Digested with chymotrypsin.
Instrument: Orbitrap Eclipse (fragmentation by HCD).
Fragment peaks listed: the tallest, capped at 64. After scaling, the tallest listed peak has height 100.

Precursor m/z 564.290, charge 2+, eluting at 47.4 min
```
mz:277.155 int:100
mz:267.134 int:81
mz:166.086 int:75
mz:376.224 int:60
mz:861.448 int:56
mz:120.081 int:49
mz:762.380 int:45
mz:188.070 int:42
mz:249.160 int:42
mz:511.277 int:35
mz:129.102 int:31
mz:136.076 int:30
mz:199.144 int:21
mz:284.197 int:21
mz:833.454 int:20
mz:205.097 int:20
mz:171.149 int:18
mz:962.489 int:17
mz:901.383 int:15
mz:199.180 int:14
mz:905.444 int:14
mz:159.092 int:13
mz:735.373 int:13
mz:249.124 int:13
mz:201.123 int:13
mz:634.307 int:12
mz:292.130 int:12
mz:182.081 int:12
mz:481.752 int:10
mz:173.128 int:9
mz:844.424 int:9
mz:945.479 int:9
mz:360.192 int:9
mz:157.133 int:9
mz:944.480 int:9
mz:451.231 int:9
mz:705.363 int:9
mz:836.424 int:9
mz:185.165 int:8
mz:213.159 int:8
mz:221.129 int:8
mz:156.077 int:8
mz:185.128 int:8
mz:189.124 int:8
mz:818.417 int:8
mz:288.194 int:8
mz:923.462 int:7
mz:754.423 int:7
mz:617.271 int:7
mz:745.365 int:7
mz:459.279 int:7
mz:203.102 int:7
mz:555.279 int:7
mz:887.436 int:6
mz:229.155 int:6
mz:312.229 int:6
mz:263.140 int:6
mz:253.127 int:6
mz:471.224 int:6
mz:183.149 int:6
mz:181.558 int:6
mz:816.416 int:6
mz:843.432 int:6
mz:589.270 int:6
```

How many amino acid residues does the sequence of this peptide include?
10 residues in total.

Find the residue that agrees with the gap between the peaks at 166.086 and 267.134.
A residue mass of 101.048, that of threonine (T), matches the observed gap of 101.048.

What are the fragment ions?
267.134 [y2] | 166.086 [y1] | 861.448 [b8] | 120.081 [Imm-F] | 762.380 [b7] | 136.076 [Imm-Y] | 833.454 [a8] | 962.489 [b9] | 249.124 [y2-H2O] | 481.752 [b9 2+] | 844.424 [b8-NH3] | 945.479 [b9-NH3] | 944.480 [b9-H2O] | 705.363 [b6] | 555.279 [prec-H2O 2+] | 843.432 [b8-H2O]

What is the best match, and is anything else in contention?
KVYNEAGVTF
Posterior probability: 99%
Also possible: none in contention

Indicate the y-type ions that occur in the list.
y1 and y2.

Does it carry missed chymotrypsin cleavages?
Missed cleavage count: 1; located after Y3.